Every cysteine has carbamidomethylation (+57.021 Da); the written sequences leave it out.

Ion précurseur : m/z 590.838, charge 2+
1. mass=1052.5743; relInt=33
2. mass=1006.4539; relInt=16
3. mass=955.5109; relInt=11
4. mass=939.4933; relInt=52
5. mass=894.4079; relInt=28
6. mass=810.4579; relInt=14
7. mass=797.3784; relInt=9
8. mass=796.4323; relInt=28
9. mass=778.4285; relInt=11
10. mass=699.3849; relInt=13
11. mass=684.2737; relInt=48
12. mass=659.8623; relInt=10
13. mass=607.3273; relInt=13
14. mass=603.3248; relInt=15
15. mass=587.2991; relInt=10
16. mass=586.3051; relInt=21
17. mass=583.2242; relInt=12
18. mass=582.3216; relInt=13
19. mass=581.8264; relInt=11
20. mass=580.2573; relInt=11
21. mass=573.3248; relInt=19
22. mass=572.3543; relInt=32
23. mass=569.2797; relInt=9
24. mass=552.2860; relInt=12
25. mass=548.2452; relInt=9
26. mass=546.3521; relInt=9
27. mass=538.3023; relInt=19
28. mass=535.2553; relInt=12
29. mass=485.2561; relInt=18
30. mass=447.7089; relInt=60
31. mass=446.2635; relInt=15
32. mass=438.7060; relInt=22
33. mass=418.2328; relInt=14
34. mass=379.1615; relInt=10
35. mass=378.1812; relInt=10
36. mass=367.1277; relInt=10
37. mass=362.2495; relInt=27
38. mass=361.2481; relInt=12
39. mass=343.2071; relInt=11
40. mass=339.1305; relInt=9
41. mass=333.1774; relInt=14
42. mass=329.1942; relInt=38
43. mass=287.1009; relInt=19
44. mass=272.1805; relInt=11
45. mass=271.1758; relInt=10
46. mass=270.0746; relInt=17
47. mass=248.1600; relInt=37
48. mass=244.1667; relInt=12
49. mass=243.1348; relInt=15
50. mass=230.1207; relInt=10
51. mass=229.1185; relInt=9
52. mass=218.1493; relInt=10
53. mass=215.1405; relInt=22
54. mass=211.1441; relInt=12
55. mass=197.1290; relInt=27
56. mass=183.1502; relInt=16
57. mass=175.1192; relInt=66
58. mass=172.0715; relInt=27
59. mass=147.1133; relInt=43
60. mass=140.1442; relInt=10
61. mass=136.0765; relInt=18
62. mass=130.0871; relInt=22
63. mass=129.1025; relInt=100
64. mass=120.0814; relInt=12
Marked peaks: y1-H2O 129.1025, y1-NH3 130.0871, y1 147.1133, y3 333.1774, y4 446.2635, parent-H2O++ 581.8264, parent-NH3++ 582.3216, y7 810.4579, y8 939.4933, y9 1052.5743
Top hit: KIENIHIGEK - very high
Modifications: none
Calculated monoisotopic mass: 1179.6612 Da
Intensity explained: 25%
Protein: AP-3 complex subunit beta-1 (AP3B1, O00203)
Neutral mass: 1179.661 Da
Residues whose order the peaks leave open: N4-H6, G8-E9

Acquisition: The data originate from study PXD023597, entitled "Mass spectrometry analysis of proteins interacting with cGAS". The sample is from Homo sapiens. The sample: strain: HEK293A; material: cell lysate immunoprecipitate; extract: S-protein agarose pull-down, SDS-PAGE gel slices, trypsin digest. Protease used: trypsin. Which instrument and fragmentation? LTQ Orbitrap Elite and HCD.